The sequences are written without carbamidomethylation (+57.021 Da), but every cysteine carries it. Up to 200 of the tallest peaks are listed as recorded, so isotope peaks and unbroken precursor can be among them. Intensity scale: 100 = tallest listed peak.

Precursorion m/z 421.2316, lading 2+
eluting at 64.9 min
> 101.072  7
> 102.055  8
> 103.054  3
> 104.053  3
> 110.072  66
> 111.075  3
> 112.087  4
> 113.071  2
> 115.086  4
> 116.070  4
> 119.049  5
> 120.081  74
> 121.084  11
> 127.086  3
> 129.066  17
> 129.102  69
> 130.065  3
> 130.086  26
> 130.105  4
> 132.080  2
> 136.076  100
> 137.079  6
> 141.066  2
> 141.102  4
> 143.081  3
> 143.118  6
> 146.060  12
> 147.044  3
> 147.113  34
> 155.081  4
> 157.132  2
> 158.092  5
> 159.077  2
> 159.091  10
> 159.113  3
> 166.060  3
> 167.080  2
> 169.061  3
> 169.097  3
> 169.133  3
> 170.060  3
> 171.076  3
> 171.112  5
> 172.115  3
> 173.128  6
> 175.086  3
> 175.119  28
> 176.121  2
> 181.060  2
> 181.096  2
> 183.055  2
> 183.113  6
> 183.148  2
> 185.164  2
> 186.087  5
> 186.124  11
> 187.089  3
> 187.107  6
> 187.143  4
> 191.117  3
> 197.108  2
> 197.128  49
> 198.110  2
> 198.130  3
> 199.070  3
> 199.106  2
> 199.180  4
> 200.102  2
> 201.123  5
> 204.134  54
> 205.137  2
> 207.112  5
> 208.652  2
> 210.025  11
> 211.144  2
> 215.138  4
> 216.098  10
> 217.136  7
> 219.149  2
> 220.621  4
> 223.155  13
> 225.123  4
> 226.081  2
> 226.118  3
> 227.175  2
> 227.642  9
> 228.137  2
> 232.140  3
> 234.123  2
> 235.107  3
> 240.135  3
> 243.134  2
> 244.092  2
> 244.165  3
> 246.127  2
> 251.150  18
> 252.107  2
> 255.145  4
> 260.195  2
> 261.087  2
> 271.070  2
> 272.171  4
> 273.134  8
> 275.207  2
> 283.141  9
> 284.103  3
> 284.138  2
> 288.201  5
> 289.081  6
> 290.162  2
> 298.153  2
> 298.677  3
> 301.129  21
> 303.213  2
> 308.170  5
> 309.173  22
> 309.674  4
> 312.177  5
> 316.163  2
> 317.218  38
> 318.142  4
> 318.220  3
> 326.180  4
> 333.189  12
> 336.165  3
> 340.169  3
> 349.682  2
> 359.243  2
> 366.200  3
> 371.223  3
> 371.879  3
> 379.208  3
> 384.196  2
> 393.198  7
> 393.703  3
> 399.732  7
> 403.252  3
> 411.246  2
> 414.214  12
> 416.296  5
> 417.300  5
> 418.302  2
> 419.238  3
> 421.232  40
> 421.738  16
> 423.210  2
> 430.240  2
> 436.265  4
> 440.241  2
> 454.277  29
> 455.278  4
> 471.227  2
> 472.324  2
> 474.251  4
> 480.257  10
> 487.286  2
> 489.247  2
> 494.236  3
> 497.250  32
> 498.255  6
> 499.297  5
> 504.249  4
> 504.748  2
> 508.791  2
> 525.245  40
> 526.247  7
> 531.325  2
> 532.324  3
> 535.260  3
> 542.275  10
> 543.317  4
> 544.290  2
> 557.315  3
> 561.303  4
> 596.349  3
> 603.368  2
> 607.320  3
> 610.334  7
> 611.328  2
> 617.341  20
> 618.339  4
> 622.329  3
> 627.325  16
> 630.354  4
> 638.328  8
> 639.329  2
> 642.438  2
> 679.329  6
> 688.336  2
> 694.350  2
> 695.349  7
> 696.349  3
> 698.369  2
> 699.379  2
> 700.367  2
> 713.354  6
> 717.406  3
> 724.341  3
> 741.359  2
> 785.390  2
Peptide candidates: {"[Gln->pyro-Glu]-QIYHIGK": 0.99}
Modifications: cyclisation to pyroglutamate on the N-terminus; Precursor mass error: -0.9 ppm; Bond coverage: 5 of 6; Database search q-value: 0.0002; Protein: Tyrosine-protein kinase STYK1 (Styk1, Q6J9G1); Protein positions: 232-238; Protein's organism: Mus musculus; Neutral mass: 840.449 Da; Order not fixed by the main ion series: Q1-I2
Labelled peaks:
147.113 y1
204.134 y2
317.218 y3
454.277 y4
227.642 y4++
617.341 y5
309.173 y5++
225.123 b2
525.245 b4
638.328 b5
695.349 b6
129.102 y1-H2O
130.086 y1-NH3
186.124 y2-H2O
187.107 y2-NH3
436.265 y4-H2O
207.112 b2-H2O
197.128 a2
497.250 a4
610.334 a5
421.232 parent++
143.118 internal-IG-CO
171.112 internal-IG
223.155 internal-HI-CO
251.150 internal-HI
273.134 internal-YH-CO
301.129 internal-YH
308.170 internal-HIG
414.214 internal-IYH
101.072 Imm-Q
110.072 Imm-H
136.076 Imm-Y
111.075 Imm-H isotope
130.105 y1-H2O isotope
137.079 Imm-Y isotope
198.130 a2 isotope
205.137 y2 isotope
309.674 y5++ isotope
318.220 y3 isotope
455.278 y4 isotope
498.255 a4 isotope
526.247 b4 isotope
618.339 y5 isotope
639.329 b5 isotope
696.349 b6 isotope

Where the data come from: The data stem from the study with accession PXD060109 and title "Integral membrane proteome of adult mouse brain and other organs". Species of origin: Mus musculus. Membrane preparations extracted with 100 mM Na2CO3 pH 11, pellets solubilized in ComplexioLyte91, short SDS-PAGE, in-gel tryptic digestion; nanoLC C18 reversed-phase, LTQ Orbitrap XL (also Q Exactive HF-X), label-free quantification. Recorded for this sample: genotype: wild type; material: intestine; extract: integral membrane fraction (carbonate-extracted); time: adult. The proteins were cleaved with trypsin.